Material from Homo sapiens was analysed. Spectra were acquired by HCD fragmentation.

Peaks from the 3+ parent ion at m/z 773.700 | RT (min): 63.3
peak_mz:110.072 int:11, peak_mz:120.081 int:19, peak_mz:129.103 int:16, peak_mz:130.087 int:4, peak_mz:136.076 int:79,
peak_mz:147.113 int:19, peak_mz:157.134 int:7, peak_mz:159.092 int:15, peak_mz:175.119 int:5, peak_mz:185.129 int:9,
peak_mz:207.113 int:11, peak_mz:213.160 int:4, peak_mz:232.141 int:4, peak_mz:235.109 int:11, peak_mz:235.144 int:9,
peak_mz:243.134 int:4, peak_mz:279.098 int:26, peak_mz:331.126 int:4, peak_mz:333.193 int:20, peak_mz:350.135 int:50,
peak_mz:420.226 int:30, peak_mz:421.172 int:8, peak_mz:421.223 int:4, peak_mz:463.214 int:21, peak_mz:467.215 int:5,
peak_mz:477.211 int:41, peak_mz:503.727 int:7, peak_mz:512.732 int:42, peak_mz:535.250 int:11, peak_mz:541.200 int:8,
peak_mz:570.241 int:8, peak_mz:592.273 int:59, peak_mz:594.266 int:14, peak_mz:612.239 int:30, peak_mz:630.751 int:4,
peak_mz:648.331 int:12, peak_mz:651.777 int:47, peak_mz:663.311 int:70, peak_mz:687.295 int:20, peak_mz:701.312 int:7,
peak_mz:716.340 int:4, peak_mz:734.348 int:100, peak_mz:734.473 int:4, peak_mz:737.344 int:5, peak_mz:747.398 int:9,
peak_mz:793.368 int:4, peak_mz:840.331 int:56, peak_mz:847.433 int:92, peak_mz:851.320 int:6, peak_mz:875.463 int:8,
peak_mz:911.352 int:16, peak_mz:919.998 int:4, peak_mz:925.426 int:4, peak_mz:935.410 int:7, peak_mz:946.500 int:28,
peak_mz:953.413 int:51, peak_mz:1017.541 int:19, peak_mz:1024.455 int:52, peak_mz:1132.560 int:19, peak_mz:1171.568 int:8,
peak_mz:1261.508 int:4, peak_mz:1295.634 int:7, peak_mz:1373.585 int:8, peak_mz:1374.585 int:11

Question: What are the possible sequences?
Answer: GSSGHDAPMIAYDAVLAAGDSWK
Estimated confidence: confident, 99%
Close rivals: none found

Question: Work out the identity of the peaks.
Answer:
- 147.113: y1
- 333.193: y2
- 420.226: y3
- 535.250: y4
- 592.273: y5
- 663.311: y6
- 734.348: y7
- 847.433: y8
- 946.500: y9
- 1017.541: y10
- 1132.560: y11
- 1295.634: y12
- 541.200: b6
- 612.239: b7
- 840.331: b9
- 953.413: b10
- 477.211: b10(2+)
- 1024.455: b11
- 512.732: b11(2+)
- 594.266: b12(2+)
- 651.777: b13(2+)
- 1373.585: b14
- 687.295: b14(2+)
- 793.368: b16(2+)
- 129.103: y1-H2O
- 130.087: y1-NH3
- 716.340: y7-H2O
- 935.410: b10-H2O
- 503.727: b11-H2O(2+)
- 925.426: a10
- 157.134: IA-CO internal
- 185.129: IA internal
- 207.113: AY-CO internal
- 213.160: VL internal
- 235.109: AY internal
- 279.098: YD internal
- 331.126: AGDS internal
- 350.135: AYD internal
- 421.172: AYDA internal
- 110.072: imm H
- 136.076: imm Y
- 159.092: imm W
- 1374.585: b14 iso1